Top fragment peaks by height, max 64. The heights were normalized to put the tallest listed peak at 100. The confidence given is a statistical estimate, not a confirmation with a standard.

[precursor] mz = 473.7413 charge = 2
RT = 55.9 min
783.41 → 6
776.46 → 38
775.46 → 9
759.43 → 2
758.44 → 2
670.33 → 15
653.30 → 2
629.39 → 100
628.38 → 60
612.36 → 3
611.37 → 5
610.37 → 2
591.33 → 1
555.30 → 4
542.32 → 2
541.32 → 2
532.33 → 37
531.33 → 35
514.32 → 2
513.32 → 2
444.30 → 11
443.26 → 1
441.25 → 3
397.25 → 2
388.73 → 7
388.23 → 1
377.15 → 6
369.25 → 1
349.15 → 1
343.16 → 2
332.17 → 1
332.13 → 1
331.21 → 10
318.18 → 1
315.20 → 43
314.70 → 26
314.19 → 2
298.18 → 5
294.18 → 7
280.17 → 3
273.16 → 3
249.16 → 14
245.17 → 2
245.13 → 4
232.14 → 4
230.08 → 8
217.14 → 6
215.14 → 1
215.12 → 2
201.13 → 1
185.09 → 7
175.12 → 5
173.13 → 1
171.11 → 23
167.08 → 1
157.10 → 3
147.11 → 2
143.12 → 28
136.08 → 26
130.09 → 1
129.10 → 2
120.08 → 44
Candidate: YIDNFFK [firm]
Monoisotopic mass: 945.4596 Da | Error: +8.9 ppm | Intensity explained: 19% | Backbone bonds with an ion: 6 of 6 | Neutral mass: 945.468 Da | Order not fixed by the main ion series: none
Assignments: y1 (147.11), y2 (294.18), y3 (441.25), y4 (555.30), y5 (670.33), y6 (783.41), b5 (653.30), y1-18 (129.10), y1-17 (130.09), a2 (249.16), F immonium (120.08), Y immonium (136.08)

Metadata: Proteins were digested with trypsin. Instrument and fragmentation method: Orbitrap Fusion Lumos, HCD.